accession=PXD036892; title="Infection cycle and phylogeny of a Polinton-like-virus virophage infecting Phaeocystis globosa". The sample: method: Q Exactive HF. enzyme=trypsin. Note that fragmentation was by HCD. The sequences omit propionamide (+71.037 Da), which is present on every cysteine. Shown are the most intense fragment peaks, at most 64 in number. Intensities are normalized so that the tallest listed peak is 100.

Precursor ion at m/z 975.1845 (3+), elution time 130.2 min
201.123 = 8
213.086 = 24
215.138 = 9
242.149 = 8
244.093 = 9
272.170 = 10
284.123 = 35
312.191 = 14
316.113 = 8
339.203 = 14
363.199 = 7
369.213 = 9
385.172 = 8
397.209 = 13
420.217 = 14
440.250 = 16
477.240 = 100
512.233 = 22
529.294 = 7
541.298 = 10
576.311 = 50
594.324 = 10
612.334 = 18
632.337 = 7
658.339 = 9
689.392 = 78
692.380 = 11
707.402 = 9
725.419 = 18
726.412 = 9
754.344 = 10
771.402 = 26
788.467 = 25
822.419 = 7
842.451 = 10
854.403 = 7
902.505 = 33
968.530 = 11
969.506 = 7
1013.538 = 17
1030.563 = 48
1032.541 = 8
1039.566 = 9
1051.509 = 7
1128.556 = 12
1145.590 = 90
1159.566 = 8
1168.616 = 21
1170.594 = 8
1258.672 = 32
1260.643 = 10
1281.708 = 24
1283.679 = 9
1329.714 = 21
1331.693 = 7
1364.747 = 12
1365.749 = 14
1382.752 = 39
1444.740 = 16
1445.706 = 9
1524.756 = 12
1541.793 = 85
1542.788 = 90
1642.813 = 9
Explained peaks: 363.199: y3; 420.217: y4; 477.240: y5; 576.311: y6; 689.392: y7; 788.467: y8; 902.505: y9; 1030.563: y10; 1145.590: y11; 1258.672: y12; 1329.714: y13; 1444.740: y14; 1541.793: y15; 771.402: y15(2+); 312.191: b3; 440.250: b4; 541.298: b5; 612.334: b6; 725.419: b7; 1168.616: b11; 1281.708: b12; 1382.752: b13; 1013.538: y10-NH3; 1128.556: y11-NH3; 1524.756: y15-NH3; 594.324: b6-H2O; 707.402: b7-H2O; 1364.747: b13-H2O; 969.506: parent-NH3(3+); 213.086: PD internal; 215.138: LT internal; 242.149: IQ internal; 244.093: DQ internal; 284.123: PDA internal; 316.113: DAE internal; 339.203: PIQ internal; 385.172: TPDA internal; 397.209: PDAI internal; 512.233: PDAID internal; 1365.749: b13-H2O 13C; 1542.788: y15 13C
Putative peptide: TPIQTALKDAELTPDAIDQNVLVGGSTR [near certain, 99%]
Calculated monoisotopic mass: 2922.5298 Da
Matched intensity: 85%
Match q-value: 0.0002
Protein match: Chaperone protein DnaK (dnaK, A0A891ZQ71)
Residues the ladder does not order: T1-I3, K8-E11, S26-R28